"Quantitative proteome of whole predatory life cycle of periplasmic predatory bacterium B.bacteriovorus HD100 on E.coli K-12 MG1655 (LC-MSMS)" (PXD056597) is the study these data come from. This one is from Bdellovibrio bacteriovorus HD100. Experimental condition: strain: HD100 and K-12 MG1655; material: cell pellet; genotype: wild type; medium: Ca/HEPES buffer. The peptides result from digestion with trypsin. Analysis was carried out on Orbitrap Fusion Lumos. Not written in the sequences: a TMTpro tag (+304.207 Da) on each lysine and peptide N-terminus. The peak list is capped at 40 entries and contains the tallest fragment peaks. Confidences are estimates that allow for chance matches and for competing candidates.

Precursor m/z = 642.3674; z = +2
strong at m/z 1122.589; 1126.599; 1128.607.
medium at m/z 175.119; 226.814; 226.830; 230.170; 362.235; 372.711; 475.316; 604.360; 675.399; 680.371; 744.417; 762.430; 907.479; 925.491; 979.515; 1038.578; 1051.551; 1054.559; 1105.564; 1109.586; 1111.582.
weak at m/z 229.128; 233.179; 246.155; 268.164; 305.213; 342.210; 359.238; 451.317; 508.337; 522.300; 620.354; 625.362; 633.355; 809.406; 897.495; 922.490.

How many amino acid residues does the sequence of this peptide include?
Length: 9 residues.

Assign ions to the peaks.
  175.12 y1
  229.13 y2-NH3
  246.16 y2
  305.21 cleaved tag
  342.21 y3-NH3
  359.24 y3
  362.24 b1
  475.32 b2
  522.30 y4
  604.36 b3
  633.36 precursor-H2O^2+
  675.40 b4
  680.37 y6
  744.42 b5-H2O
  762.43 b5
  809.41 y7
  897.50 a6
  907.48 b6-H2O
  922.49 y8
  925.49 b6
  1038.58 b7

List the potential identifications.
GLEASYLAR, almost certain, 99%

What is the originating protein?
Transcription elongation factor GreA/GreB C-terminal domain-containing protein (Bd3631, Q6MHB9), residues 47 to 55.